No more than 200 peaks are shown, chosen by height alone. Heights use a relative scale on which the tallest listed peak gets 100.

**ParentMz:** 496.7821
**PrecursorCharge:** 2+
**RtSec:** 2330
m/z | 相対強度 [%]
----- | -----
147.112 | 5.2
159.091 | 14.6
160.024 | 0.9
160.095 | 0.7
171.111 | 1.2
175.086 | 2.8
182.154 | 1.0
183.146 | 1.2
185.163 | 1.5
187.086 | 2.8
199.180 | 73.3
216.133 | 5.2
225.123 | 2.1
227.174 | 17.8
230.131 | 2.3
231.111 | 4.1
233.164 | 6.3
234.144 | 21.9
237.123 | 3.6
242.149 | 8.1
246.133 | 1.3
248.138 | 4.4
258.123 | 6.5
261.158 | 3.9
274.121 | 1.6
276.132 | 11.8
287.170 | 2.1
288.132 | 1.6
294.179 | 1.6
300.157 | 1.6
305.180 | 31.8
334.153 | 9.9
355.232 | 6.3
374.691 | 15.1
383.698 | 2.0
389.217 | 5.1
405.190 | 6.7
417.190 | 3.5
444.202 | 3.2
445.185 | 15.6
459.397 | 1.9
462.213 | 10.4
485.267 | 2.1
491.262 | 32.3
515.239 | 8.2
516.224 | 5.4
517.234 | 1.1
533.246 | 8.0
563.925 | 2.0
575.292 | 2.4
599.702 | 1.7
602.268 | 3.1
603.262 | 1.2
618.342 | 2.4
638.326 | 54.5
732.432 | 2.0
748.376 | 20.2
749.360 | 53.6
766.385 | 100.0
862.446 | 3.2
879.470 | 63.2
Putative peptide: ILQFWASK 99%
Calculated monoisotopic mass: 991.5491 Da
Error: +0.5 ppm
Backbone bonds with an ion: 7 of 7
Protein match: SUPPRESSOR-OF-WHITE-APRICOT/SURP RNA-binding domain containing protein 1 (SWAP1, O49570)
Protein positions: 382-389
Species: Arabidopsis thaliana
Observed mass: 991.550 Da
Ions assigned: 147.112 is y1 | 234.144 is y2 | 305.180 is y3 | 491.262 is y4 | 246.133 is y4(2+) | 638.326 is y5 | 766.385 is y6 | 383.698 is y6(2+) | 879.470 is y7 | 227.174 is b2 | 355.232 is b3 | 216.133 is y2-H2O | 287.170 is y3-H2O | 748.376 is y6-H2O | 749.360 is y6-NH3 | 374.691 is y6-H2O(2+) | 862.446 is y7-NH3 | 199.180 is a2 | 242.149 is internal LQ | 248.138 is internal QF-CO | 258.123 is internal WA | 276.132 is internal QF | 334.153 is internal FW | 389.217 is internal LQF | 405.190 is internal FWA | 462.213 is internal QFW | 533.246 is internal QFWA | 575.292 is internal LQFW | 159.091 is imm(W) | 160.095 is imm(W)+i

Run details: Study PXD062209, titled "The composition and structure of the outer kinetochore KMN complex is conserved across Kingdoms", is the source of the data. Taxon: Arabidopsis thaliana. Protein cleavage by trypsin. Which instrument? Q Exactive.